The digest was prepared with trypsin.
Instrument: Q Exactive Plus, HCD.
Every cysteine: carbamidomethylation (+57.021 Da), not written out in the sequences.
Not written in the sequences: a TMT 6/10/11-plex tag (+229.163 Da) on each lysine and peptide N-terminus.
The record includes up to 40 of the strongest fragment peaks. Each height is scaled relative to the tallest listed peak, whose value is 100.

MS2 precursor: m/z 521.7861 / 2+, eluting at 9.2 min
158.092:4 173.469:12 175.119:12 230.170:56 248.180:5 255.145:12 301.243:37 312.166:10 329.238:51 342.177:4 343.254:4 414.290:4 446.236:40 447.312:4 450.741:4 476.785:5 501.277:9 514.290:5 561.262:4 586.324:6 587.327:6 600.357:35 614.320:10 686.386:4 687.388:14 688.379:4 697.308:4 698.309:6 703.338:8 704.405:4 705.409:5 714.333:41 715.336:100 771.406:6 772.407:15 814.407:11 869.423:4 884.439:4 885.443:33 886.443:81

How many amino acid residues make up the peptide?
Residues: 7.

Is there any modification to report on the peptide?
None.

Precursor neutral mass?
1041.558 Da, where the mass equals 2 times (m/z − 1.00728).

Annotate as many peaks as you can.
230.17: tag ion
329.24: b_1+
714.33: y_6+
301.24: a_1+
255.15: y_2-NH3+
175.12: y_1+
312.17: y_3-NH3+
771.41: b_5+
586.32: b_3+
158.09: y_1-NH3+
697.31: y_6-NH3+

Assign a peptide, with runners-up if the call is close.
VPCQGPR
Estimated confidence: 95%
Runners-up: none close

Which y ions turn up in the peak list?
y1 and y6.

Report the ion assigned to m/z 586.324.
The peak at m/z 586.324 is assigned to b_3+, which represents the first 3 residues (VPC), charge 1+.

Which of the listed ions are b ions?
b1, b3 and b5.